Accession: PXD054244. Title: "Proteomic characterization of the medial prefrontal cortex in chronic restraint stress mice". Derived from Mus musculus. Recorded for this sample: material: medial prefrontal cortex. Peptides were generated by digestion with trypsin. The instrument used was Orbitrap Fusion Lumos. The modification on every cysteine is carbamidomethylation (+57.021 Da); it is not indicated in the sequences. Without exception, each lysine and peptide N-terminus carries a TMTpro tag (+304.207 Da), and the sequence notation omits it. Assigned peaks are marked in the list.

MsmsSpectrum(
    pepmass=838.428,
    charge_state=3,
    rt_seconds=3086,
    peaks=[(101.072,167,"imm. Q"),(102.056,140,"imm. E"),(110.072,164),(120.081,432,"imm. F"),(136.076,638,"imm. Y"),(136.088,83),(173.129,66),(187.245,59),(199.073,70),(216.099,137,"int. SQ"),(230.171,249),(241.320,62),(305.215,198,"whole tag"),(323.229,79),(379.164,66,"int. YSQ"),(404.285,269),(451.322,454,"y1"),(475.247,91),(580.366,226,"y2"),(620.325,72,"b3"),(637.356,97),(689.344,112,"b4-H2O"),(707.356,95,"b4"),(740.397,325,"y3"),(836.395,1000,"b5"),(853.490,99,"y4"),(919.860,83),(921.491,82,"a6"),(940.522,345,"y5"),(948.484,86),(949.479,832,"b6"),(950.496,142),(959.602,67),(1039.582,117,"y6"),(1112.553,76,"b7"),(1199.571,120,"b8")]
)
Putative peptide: EEGSELYSQFVSLCEK (90%)
Modifications: only the fixed ones | Formula: C98[13C]14H175N21[15N]4O37S | Theoretical neutral mass: 2512.2653 Da | Bond coverage: 12 of 15 | From protein: D-aminoacyl-tRNA deacylase 2 (Dtd2, Q8BHA3) | Organism: Mus musculus | Residues the ladder does not order: E1-G3, Q9-F10